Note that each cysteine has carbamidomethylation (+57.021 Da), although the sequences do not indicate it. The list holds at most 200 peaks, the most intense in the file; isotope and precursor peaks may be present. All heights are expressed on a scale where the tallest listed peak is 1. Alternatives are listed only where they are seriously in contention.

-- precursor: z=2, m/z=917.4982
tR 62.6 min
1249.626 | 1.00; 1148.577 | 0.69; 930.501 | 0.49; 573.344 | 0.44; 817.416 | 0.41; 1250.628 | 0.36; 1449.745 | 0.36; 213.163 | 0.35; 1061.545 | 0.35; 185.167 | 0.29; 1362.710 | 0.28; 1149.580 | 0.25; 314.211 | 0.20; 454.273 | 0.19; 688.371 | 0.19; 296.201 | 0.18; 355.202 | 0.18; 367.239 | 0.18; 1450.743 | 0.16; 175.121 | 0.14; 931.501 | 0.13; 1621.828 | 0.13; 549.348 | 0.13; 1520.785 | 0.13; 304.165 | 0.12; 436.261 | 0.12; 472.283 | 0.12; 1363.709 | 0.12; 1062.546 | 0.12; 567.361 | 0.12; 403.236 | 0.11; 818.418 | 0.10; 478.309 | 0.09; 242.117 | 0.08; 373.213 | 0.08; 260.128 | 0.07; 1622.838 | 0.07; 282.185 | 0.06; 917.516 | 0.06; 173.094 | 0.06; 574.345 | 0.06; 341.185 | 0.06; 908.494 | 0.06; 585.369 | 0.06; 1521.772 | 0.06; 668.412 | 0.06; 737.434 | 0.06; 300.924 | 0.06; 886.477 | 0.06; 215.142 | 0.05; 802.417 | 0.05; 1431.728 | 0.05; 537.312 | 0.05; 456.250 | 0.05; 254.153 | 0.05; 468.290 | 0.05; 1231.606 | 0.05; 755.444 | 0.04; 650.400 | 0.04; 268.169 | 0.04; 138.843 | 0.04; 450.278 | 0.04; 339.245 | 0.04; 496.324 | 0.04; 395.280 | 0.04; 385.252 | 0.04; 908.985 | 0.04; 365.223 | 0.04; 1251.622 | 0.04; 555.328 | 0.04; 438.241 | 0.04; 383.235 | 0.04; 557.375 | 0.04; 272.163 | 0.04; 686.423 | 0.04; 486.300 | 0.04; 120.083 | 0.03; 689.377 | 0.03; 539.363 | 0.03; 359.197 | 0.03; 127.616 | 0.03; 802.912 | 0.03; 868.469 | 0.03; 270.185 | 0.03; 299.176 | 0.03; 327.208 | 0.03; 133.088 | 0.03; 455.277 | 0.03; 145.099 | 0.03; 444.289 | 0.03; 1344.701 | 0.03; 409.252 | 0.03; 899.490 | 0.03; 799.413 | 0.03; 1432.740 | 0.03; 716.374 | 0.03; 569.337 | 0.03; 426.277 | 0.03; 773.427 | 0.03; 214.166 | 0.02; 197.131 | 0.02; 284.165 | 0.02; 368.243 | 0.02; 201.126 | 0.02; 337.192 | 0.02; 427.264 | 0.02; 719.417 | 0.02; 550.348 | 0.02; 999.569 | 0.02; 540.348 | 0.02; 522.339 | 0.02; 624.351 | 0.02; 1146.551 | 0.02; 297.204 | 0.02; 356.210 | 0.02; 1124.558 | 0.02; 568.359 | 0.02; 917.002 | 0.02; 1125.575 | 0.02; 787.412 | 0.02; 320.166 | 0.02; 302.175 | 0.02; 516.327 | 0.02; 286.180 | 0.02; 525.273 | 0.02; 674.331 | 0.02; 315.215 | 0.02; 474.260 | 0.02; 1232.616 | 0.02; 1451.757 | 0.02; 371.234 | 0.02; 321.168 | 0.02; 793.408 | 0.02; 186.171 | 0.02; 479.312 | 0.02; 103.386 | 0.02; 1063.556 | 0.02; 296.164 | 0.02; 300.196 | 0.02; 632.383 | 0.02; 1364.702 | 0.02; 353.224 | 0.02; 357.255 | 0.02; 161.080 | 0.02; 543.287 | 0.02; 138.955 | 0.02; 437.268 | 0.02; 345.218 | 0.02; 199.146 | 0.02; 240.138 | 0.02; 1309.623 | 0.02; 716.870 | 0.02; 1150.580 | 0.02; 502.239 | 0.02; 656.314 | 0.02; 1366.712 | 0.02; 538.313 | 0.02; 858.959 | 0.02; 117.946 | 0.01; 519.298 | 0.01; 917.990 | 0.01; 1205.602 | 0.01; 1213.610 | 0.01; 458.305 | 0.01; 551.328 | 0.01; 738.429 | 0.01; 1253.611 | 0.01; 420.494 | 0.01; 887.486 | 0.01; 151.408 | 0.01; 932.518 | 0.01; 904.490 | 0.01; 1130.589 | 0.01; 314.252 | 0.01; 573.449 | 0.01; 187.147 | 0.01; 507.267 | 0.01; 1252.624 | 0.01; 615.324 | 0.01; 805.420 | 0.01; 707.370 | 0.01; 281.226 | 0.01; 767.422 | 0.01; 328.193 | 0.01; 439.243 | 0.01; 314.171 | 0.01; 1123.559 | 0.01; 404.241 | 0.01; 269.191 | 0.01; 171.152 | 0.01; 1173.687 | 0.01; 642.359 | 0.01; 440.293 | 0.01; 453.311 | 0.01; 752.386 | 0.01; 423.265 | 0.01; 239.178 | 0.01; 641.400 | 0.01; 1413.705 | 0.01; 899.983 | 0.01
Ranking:
* VLTASLTSMIEDGLVER (prob. 99%)
Calculated mass: 1832.9554 Da
Backbone bonds with an ion: 14 of 16
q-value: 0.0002
Source protein: Transcriptional regulator (CKN69_06505, A0A2R8A2V3)
Neutral mass: 1832.982 Da
Peak identities: 1249.626: y11, 1148.577: y10, 930.501: y8, 573.344: y5, 817.416: y7, 1250.628: y11 isotope, 1449.745: y13, 213.163: b2, 1061.545: y9, 185.167: a2, 1362.710: y12, 1149.580: y10 isotope, 314.211: b3, 454.273: b5-H2O, 688.371: y6, 296.201: b3-H2O, 367.239: b4-H2O, 1450.743: y13 isotope, 175.121: y1, 931.501: y8 isotope, 1621.828: y15, 1520.785: y14, 304.165: y2, 472.283: b5, 1363.709: y12 isotope, 1062.546: y9 isotope, 567.361: b6-H2O, 403.236: y3, 818.418: y7 isotope, 242.117: internal TAS-H2O, 373.213: internal LTAS, 260.128: internal TAS, 1622.838: y15 isotope, 173.094: internal TA, 574.345: y5 isotope, 908.494: parent-H2O²⁺, 585.369: b6, 668.412: b7-H2O, 886.477: b9-H2O, 215.142: internal LT, 802.417: y15-H2O²⁺, 1431.728: y13-H2O, 254.153: internal ASL-H2O, 1231.606: y11-H2O, 755.444: b8-H2O, 268.169: internal LTA-H2O, 385.252: b4, 1251.622: y11 2nd isotope, 555.328: y5-H2O, 557.375: a6, 272.163: internal ASL, 686.423: b7, 689.377: y6 isotope, 802.912: y15-H2O²⁺ isotope, 270.185: internal GLV, 455.277: b5-H2O isotope, 145.099: internal TA-CO, 444.289: a5, 1344.701: y12-H2O, 799.413: y7-H2O, 1432.740: y13-H2O isotope, 716.374: y13-H2O²⁺, 214.166: b2 isotope, 197.131: internal LT-H2O, 284.165: internal SLT-H2O, 368.243: b4-H2O isotope, 201.126: internal SL, 999.569: b10-H2O, 297.204: b3-H2O isotope, 568.359: b6-H2O isotope, 302.175: internal SLT, 286.180: internal LTA, 315.215: b3 isotope, 1232.616: y11-H2O isotope, 1451.757: y13 2nd isotope, 186.171: a2 isotope, 1063.556: y9 2nd isotope, 1364.702: y12 2nd isotope, 357.255: a4, 716.870: y13-H2O²⁺ isotope, 1150.580: y10 2nd isotope, 858.959: y16-H2O²⁺, 887.486: b9-H2O isotope, 904.490: b9, 187.147: internal LT-CO, 1252.624: y11 3rd isotope, 404.241: y3 isotope, 752.386: y14-NH3²⁺

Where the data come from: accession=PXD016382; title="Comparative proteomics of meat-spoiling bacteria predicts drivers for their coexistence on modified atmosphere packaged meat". Protease used: trypsin. Spectra were recorded on Q Exactive HF-X using HCD fragmentation.